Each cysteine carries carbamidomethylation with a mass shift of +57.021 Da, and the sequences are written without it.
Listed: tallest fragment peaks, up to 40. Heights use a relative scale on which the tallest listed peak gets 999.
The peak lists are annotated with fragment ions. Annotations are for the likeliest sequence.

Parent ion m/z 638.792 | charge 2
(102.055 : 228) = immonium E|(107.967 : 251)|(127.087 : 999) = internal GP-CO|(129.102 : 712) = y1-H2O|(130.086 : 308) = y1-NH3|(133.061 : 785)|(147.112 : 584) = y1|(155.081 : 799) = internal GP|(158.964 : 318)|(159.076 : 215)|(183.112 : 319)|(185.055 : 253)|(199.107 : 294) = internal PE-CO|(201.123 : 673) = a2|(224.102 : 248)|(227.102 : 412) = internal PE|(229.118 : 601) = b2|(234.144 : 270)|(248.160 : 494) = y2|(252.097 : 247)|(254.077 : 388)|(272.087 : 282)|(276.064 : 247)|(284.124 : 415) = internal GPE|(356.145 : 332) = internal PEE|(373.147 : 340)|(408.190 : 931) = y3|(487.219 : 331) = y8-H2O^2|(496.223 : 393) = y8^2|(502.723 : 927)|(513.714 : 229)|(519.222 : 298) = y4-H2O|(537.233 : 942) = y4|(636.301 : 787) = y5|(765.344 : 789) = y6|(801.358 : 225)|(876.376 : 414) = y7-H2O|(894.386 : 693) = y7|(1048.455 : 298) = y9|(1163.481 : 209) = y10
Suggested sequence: LDGPEEVECTK
Match confidence: secure, 99%
Next best: none in contention
Modified residues: only the fixed ones
Elemental formula: C52H85N13O22S
Matched intensity: 70%
Cleavages seen: 10 of 10
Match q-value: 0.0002
From protein: Beta-2-glycoprotein 1 (Apoh, P26644)
Organism: Rattus norvegicus
Neutral mass: 1275.569 Da

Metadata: Sample from Rattus norvegicus. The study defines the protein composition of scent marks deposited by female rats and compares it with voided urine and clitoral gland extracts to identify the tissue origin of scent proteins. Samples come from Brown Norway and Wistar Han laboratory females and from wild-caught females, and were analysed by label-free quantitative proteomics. The sample: method: nanoLC-MS/MS, data-dependent acquisition, label-free. Cleavage enzyme: trypsin.